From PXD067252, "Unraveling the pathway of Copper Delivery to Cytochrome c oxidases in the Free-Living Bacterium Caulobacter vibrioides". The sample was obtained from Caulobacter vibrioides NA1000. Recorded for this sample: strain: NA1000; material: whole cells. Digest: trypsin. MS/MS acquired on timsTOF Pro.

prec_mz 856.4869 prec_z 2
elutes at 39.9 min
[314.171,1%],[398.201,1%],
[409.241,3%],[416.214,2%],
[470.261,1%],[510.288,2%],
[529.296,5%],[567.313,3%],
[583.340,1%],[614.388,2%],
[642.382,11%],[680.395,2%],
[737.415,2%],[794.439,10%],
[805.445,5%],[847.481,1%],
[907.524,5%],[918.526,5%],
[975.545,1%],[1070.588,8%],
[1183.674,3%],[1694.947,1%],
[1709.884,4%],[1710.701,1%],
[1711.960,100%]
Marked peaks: y3 409.24, y4 510.29, y5 567.31, y6 680.40, y7 737.42, y8 794.44, y9 907.52, y10 1070.59, y11 1183.67, b4 416.21, b5 529.30, b6 642.38, b7 805.45, b8 918.53, b9 975.55, y11-H2O 2+ 583.34, b4-H2O 398.20, a6 614.39, p-H2O 2+ 847.48, p 1711.96, internal AEL 314.17
Rank 1: SKAELLYLGGIGTYVK, probability 0.99
Molecular formula: C80H130N18O23; Error: +2.1 ppm; Explained intensity: 96%; Bonds covered: 10 of 15; Protein: NAD-specific glutamate dehydrogenase GdhZ (gdhZ, A0A0H3C571); Residues: 1079-1094; Species: Caulobacter vibrioides; Precursor neutral mass: 1710.959 Da